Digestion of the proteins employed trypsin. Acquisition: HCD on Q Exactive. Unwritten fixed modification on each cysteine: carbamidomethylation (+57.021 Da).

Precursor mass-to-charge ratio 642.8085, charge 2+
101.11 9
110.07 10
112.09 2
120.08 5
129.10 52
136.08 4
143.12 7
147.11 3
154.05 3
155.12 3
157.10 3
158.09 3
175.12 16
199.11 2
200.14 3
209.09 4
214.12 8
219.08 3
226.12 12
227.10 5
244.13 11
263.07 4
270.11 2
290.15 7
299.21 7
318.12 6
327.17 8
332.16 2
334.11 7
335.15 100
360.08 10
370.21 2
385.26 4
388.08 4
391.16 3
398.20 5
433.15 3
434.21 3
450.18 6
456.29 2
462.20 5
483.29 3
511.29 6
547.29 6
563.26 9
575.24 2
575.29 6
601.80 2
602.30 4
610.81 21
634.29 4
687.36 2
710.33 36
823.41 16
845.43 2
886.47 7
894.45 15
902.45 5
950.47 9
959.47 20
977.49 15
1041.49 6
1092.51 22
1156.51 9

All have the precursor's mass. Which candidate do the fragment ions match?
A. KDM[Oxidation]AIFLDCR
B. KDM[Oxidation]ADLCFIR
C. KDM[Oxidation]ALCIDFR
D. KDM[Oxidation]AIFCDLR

A
The counts of b and y ions that match are 14 for A, 8 for B, 10 for C and 11 for D.

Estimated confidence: very high, 99%
Assignments: 101.11 a1, 112.09 Imm-R-NH3, 120.08 Imm-F, 158.09 y1-NH3, 175.12 y1, 219.08 M[Oxidation]A internal, 226.12 b2-H2O, 227.10 b2-NH3, 244.13 b2, 263.07 DM[Oxidation] internal, 318.12 y2-NH3, 327.17 b3-CH4SO, 332.16 M[Oxidation]AI internal, 334.11 DM[Oxidation]A internal, 335.15 y2, 391.16 b3, 398.20 b4-CH4SO, 433.15 y3-NH3, 434.21 a4, 450.18 y3, 462.20 b4, 511.29 b5-CH4SO, 547.29 a5, 563.26 y4, 575.29 b5, 610.81 precursor-CH4SO++, 634.29 precursor-NH3++, 710.33 y5, 823.41 y6, 886.47 b8-CH4SO, 894.45 y7, 950.47 b8, 977.49 y8-CH4SO, 1041.49 y8, 1092.51 y9-CH4SO, 1156.51 y9
Further peaks fit a co-eluting peptide: VGGIGGGTCAAPLR, 2+, precursor 643.34. Ions: 157.10 b2, 214.12 b3, 385.26 y3, 456.29 y4, 687.36 y6, 845.43 y8, 902.45 y9, 959.47 y10